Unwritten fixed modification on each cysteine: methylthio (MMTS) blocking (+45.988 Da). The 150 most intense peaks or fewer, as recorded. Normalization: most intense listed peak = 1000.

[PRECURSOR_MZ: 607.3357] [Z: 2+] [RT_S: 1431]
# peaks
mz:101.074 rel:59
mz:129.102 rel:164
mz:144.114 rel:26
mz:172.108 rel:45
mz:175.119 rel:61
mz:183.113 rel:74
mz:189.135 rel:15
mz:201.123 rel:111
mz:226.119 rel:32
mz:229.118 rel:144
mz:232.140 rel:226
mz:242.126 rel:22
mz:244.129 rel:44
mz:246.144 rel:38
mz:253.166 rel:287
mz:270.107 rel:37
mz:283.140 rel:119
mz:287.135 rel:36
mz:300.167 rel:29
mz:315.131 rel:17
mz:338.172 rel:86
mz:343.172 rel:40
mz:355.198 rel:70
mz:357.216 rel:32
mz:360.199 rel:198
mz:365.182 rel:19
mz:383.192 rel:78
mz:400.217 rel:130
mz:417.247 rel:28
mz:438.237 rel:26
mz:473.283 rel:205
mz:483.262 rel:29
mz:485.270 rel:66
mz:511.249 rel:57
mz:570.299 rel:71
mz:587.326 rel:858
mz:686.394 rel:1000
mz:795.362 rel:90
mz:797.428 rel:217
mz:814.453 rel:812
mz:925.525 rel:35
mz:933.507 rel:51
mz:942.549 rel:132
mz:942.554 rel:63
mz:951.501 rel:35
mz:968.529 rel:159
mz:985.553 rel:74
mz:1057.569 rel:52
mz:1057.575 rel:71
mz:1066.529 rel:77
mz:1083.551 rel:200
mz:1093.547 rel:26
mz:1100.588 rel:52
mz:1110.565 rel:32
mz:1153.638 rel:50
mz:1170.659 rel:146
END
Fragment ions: 175.12 -> y1 +R, 232.14 -> y2 +G, 360.20 -> y3 +Q, 473.28 -> y4 +L, 587.33 -> y5 +N, 686.39 -> y6 +V, 814.45 -> y7 +Q, 985.55 -> y8 +K(carb), 1100.59 -> y9 +D, 229.12 -> b2 +LD, 400.22 -> b3 +K(carb), 343.17 -> y3-NH3, 570.30 -> y5-NH3, 797.43 -> y7-NH3, 968.53 -> y8-NH3, 1083.55 -> y9-NH3, 383.19 -> b3-NH3, 511.25 -> b4-NH3, 201.12 -> a2, 287.14 -> internal-DK(carb), 300.17 -> internal-K(carb)Q
Match: LDK(carb)QVNLQGR
Posterior probability: 0.90
PTMs: carbamylation on K3 | Bond coverage: 9 of 9 | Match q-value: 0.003 | Observed mass: 1212.657 Da

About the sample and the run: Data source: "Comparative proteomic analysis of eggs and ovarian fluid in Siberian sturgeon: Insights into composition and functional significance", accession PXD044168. The sample originates from Acipenser baerii. Proteins were subjected to digestion with trypsin. The data come from Orbitrap Exploris 480.